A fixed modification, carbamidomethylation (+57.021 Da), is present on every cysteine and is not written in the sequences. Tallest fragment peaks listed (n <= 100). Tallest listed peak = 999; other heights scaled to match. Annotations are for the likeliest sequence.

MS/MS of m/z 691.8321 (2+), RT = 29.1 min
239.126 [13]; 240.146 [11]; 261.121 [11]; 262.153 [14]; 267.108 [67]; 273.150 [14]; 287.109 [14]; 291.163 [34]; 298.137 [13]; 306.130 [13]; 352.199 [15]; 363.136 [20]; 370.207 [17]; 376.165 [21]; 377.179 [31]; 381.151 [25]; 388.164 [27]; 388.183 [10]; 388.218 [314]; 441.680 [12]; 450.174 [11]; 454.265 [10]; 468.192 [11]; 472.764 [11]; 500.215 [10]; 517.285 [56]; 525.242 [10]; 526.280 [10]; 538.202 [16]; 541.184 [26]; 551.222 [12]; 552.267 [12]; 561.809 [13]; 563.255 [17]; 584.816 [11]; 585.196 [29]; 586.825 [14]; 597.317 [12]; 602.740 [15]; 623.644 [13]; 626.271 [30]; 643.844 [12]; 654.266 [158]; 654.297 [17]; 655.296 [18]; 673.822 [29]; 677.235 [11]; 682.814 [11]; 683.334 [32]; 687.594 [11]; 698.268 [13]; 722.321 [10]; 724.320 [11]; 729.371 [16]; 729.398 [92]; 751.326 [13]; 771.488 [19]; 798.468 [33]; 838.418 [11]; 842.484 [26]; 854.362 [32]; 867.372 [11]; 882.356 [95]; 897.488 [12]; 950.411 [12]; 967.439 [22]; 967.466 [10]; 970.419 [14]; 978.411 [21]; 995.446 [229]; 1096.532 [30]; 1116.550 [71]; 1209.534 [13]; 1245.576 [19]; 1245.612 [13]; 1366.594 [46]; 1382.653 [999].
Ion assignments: b2 (267.108); y3 (291.163); b3-H2O (363.136); y4-H2O (370.207); b6 2+ (376.165); b3 (381.151); internal NCL (388.164); y4 (388.218); b7 2+ (441.680); b4 (541.184); a5 (626.271); b5 (654.266); prec-H2O 2+ (682.814); y7 (729.398); b6 (751.326); y8 (842.484); a7 (854.362); b7 (882.356); b8-NH3 (978.411); b8 (995.446); y10 (1116.550); y11 (1245.612); prec (1382.653)
First choice: HENCLPMIPSGK [99%]
Chemical formula: C58H95N17O18S2
Intensity explained: 73%
Bonds covered: 9 of 11
Protein: Acetolactate synthase (CCNA_02185, A0A0H3CA17)
Protein's organism: Caulobacter vibrioides
Precursor neutral mass: 1381.650 Da
Stretches of unproven order: S10-K12

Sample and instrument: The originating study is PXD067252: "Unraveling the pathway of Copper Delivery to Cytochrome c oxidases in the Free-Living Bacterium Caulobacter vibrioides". The analysed material came from Caulobacter vibrioides NA1000. The enzyme used for digestion was trypsin. MS/MS acquired on timsTOF Pro.